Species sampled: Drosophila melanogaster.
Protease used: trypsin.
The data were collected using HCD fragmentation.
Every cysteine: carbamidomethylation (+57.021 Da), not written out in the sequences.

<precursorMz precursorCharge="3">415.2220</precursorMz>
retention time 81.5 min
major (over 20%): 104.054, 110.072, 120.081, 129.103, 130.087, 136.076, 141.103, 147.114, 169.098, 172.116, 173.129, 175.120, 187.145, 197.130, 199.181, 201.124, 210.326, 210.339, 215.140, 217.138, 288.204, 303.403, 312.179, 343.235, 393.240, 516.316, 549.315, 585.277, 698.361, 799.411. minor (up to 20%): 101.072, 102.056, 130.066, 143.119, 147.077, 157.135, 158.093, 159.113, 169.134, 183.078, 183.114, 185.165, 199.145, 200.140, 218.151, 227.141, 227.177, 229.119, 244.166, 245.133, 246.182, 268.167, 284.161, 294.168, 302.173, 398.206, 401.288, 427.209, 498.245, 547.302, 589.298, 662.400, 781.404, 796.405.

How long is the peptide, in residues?
11 amino acid residues.

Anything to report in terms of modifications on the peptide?
No, there is none to report.

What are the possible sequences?
MLTVTLSADHR
Estimated confidence: 99%

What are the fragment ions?
104.054 = Imm-M; 110.072 = Imm-H; 158.093 = y1-17; 175.120 = y1; 217.138 = a2; 245.133 = b2; 284.161 = int(TVT-18); 294.168 = y2-18; 302.173 = int(TVT); 312.179 = y2; 427.209 = y3; 498.245 = y4; 585.277 = y5; 698.361 = y6; 781.404 = y7-18; 799.411 = y7

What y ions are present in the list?
y1, y2, y3, y4, y5, y6 and y7.

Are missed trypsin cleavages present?
None present.